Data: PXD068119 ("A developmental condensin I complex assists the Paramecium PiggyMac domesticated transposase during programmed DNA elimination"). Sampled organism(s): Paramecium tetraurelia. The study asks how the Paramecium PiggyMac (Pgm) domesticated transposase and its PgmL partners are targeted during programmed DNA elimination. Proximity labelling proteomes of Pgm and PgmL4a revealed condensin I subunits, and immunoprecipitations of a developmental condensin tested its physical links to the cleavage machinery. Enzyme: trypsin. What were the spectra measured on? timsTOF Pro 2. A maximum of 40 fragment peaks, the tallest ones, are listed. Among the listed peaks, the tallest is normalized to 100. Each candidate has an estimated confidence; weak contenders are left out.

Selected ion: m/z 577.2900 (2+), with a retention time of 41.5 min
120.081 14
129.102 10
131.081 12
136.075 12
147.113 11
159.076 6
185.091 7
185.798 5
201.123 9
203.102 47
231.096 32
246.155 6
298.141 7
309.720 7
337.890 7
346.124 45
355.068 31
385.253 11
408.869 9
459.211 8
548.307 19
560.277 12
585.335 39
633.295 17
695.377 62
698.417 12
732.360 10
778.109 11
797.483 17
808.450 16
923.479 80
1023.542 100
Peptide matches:
1. TEDLFASSGVK (99%)
Modifications: none
Mass error: -0.7 ppm
Matched intensity: 52%
Measured neutral mass: 1152.565 Da
Order not fixed by the main ion series: T1-E2, A6-V10
What each peak is:
147.113  y1
548.307  y6
695.377  y7
808.450  y8
923.479  y9
231.096  b2
346.124  b3
459.211  b4
129.102  y1-18
203.102  a2
131.081  internal AS-28
159.076  internal AS
120.081  imm(F)